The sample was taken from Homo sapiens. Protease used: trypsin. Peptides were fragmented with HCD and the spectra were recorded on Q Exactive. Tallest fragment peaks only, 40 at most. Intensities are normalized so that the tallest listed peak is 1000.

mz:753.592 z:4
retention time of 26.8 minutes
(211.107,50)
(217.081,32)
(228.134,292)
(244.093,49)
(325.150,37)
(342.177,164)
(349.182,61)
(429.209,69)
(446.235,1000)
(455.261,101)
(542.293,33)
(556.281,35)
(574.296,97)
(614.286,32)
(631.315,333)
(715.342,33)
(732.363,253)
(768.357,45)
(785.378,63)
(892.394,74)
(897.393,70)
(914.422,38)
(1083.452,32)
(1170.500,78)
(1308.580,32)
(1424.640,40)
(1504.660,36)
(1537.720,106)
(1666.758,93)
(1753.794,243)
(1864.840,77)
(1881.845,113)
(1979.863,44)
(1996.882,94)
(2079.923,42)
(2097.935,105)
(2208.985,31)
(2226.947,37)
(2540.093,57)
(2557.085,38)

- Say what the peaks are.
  {"349.182": "y3", "446.235": "y4", "574.296": "y5", "631.315": "y6", "732.363": "y7", "892.394": "y8", "1424.640": "y13", "1537.720": "y14", "1666.758": "y15", "1753.794": "y16", "1881.845": "y17", "1996.882": "y18", "2097.935": "y19", "2557.085": "y23", "228.134": "b2", "342.177": "b3", "455.261": "b4", "542.293": "b5", "785.378": "b7", "914.422": "b8", "429.209": "y4-NH3", "556.281": "y5-H2O", "614.286": "y6-NH3", "715.342": "y7-NH3", "1864.840": "y17-NH3", "1979.863": "y18-NH3", "2079.923": "y19-H2O", "211.107": "b2-NH3", "325.150": "b3-NH3", "768.357": "b7-NH3", "897.393": "b8-NH3", "217.081": "TD internal", "244.093": "NE internal"}

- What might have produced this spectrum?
    NLNLSNEETDQSEIRMSGTC[+57.0215]TGQPSSR 99%

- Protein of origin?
  Partner and localizer of BRCA2 (PALB2, Q86YC2), residues 450 to 476.

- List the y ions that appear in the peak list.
  y3, y4, y5, y6, y7, y8, y13, y14, y15, y16, y17, y18, y19 and y23.